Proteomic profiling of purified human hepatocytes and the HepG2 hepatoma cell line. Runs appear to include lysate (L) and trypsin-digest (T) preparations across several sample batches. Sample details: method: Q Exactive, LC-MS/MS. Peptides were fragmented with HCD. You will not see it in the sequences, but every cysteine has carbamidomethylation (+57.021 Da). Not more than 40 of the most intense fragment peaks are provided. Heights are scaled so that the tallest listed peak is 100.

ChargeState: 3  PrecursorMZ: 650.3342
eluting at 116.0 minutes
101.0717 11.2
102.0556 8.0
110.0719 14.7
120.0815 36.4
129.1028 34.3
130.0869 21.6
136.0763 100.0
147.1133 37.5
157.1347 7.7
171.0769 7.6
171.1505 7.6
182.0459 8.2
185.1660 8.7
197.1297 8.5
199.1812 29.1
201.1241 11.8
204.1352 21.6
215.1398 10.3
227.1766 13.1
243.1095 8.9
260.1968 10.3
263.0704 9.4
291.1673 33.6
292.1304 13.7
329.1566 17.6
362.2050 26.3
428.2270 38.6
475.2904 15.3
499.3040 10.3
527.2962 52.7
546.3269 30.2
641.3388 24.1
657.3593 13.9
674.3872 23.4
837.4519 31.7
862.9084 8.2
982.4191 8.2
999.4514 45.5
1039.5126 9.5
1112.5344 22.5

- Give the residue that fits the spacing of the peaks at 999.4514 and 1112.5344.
  The match is leucine or isoleucine (L/I): gap 113.0830, residue mass 113.0841.

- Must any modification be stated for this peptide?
  Negative.

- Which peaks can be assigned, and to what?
  y1 +K = 147.1133, y2 +G = 204.1352, y3 +S = 291.1673, y4 +A = 362.2050, y5 +L = 475.2904, y6 +A = 546.3269, y7 +Q = 674.3872, y8 +Y = 837.4519, b3 +RGD = 329.1566, b4 +V = 428.2270, b5 +V = 527.2962, b6 +N = 641.3388, b9 +QDD = 999.4514, b10 +L = 1112.5344, y1-H2O = 129.1028, y1-NH3 = 130.0869, y7-NH3 = 657.3593, b9-NH3 = 982.4191, a5 = 499.3040, NQ internal = 243.1095, YQ internal = 292.1304, Q immonium = 101.0717, Y immonium = 136.0763

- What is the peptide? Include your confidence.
  RGDVVNQDDLYQALASGK
How sure: 99%
Alternatives: none

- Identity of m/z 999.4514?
  The identity of the m/z 999.4514 peak is b9: the first 9 residues (RGDVVNQDD), charge 1+.

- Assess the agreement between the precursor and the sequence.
  m/z (calc) = 650.3289; error = +8.1 ppm.

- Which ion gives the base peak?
  Assignment for m/z 136.0763: Y immonium, i.e. the immonium ion of tyrosine.